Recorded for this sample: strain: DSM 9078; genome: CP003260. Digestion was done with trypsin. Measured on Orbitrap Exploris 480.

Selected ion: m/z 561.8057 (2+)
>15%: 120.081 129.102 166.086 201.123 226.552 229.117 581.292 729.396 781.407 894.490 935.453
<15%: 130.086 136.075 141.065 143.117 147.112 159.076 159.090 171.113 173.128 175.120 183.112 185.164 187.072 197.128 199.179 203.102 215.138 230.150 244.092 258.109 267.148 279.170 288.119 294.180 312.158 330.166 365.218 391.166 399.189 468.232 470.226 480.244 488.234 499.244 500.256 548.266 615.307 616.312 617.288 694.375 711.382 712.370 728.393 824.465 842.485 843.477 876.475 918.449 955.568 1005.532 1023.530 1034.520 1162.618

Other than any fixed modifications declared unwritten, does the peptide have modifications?
No, none.

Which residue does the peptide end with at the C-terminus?
Lysine [K].

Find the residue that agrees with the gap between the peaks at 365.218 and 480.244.
The observed gap, 115.026, agrees with the residue mass of aspartate (D), 115.027.

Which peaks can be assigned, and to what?
y(1) (147.112) | y(2) (294.180) | y(3) (365.218) | y(4) (480.244) | y(5) (581.292) | y(6) (694.375) | y(7) (781.407) | y(8) (894.490) | y(9) (1023.530) | b(2) (229.117) | y(1)-H2O (129.102) | y(1)-NH3 (130.086) | y(8)-H2O (876.475) | y(9)-H2O (1005.532) | a(2) (201.123) | int. DA-CO (159.076) | int. DA (187.072) | int. LT-H2O (197.128) | int. LT (215.138) | int. TDA (288.119) | int. EIS (330.166) | immonium F (120.081)

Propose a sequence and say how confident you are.
VEISLTDAFK (confident, 99%)